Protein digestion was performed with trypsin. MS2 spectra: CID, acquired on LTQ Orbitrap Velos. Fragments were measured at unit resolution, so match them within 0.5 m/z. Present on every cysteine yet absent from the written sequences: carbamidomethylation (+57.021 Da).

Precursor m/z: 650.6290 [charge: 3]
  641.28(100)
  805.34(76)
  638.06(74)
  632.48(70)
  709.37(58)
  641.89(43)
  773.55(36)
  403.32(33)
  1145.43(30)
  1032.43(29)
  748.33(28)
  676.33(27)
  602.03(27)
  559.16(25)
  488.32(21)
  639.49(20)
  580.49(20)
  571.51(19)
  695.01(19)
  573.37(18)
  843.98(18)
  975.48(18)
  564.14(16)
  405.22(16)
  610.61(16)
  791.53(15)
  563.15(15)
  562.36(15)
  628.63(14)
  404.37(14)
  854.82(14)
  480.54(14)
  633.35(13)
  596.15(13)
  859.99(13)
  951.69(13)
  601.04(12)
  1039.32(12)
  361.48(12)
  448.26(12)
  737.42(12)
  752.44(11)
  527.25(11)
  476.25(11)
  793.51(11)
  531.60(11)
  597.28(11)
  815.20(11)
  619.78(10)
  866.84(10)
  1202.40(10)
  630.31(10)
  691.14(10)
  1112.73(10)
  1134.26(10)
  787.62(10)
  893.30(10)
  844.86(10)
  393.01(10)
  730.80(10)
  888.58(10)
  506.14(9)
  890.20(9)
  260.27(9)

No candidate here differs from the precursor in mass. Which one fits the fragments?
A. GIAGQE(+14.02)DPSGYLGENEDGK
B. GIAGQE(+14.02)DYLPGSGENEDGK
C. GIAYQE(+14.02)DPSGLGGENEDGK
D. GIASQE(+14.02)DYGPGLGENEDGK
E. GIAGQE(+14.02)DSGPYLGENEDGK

C

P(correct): 0.90
Fragment assignments:
mz,ion
403.32,y8^2
405.22,b4
448.26,y4
488.32,y10^2 or b9^2
562.36,y5
573.37,b11^2
580.49,y12^2
602.03,b12^2
630.31,b13^2
638.06,y13^2
676.33,b6
695.01,b14^2
709.37,y14^2
748.33,y7
773.55,y15^2
805.34,y8
854.82,y16^2
975.48,y10 or b9
1032.43,b10